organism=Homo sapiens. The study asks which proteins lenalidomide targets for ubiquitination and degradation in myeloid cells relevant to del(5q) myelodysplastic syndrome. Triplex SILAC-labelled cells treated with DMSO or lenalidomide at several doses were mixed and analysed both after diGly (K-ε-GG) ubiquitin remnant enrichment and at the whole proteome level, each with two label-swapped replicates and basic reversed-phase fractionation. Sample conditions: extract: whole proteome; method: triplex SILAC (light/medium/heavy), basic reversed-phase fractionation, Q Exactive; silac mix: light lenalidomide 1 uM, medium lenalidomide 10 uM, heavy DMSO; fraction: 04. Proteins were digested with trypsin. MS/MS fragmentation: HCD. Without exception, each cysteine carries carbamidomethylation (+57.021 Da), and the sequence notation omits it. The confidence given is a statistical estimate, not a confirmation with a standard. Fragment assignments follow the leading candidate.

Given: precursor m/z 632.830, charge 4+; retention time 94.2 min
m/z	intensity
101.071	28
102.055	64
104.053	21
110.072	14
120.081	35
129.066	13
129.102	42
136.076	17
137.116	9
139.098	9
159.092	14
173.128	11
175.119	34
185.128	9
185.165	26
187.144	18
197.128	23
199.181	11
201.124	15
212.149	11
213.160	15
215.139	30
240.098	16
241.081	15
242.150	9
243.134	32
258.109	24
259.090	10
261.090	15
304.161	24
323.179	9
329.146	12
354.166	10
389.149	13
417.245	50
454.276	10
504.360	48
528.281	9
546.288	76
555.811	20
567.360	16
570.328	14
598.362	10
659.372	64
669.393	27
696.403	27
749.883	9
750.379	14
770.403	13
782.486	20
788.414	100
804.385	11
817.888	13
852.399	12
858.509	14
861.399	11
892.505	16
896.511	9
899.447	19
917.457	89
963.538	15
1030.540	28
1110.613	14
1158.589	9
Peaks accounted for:
ion	m/z
y1	175.119
y2	304.161
y3	417.245
y4	546.288
y5	659.372
y6	788.414
y7	917.457
y8	1030.540
b2	213.160
b6	669.393
b10	1110.613
b10²⁺	555.811
b13²⁺	749.883
y4-H2O	528.281
y6-H2O	770.403
y7-H2O	899.447
a2	185.165
int. AL	185.128
int. LE-CO	215.139
int. EQ-H2O	240.098
int. EQ[+0.9840]-H2O	241.081
int. LQ	242.150
int. LE	243.134
int. EQ	258.109
int. EQ[+0.9840]	259.090
int. ME	261.090
int. EQA	329.146
int. MEQ	389.149
imm. Q	101.071
imm. E	102.055
imm. M	104.053
b13²⁺ iso1	750.379
Peptide matches:
- VLKEQALQEAMEQLEQ[+0.9840]LELER: 99%
Modifications: deamidation on Q16; Formula: C108H182N28O39S; Calculated monoisotopic mass: 2527.2840 Da; Explained intensity: 64%; Bonds covered: 11 of 20